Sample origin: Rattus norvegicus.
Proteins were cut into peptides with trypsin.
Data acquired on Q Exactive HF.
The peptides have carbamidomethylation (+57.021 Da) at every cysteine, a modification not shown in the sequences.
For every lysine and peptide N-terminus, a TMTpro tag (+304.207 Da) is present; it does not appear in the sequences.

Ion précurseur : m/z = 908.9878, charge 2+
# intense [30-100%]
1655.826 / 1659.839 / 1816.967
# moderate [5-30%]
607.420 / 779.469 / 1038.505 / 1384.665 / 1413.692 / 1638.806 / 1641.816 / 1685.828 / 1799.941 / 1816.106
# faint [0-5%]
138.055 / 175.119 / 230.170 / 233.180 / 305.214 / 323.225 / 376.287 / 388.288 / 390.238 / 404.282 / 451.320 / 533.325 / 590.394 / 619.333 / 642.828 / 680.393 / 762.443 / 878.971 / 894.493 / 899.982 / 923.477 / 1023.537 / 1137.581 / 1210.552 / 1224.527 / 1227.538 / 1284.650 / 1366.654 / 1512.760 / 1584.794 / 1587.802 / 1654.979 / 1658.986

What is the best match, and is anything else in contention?
VEFNEDGDRK [secure, 99%]

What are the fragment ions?
* 305.214 = tag ion
* 376.287 = a1
* 404.282 = b1
* 451.320 = y1
* 533.325 = b2
* 590.394 = y2-NH3
* 607.420 = y2
* 642.828 = y8^2
* 680.393 = b3
* 762.443 = y4-NH3
* 779.469 = y4
* 894.493 = y5
* 899.982 = precursor-H2O^2
* 923.477 = b5
* 1023.537 = y6
* 1038.505 = b6
* 1137.581 = y7
* 1210.552 = b8
* 1284.650 = y8
* 1366.654 = b9
* 1413.692 = y9
* 1816.967 = precursor

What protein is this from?
Glutamate receptor ionotropic, NMDA 1 (Grin1, P35439), residues 338 to 347.

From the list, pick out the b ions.
b1, b2, b3, b5, b6, b8 and b9.

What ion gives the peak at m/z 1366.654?
You are looking at b9 at m/z 1366.654, which corresponds to the first 9 residues (VEFNEDGDR), charge 1+.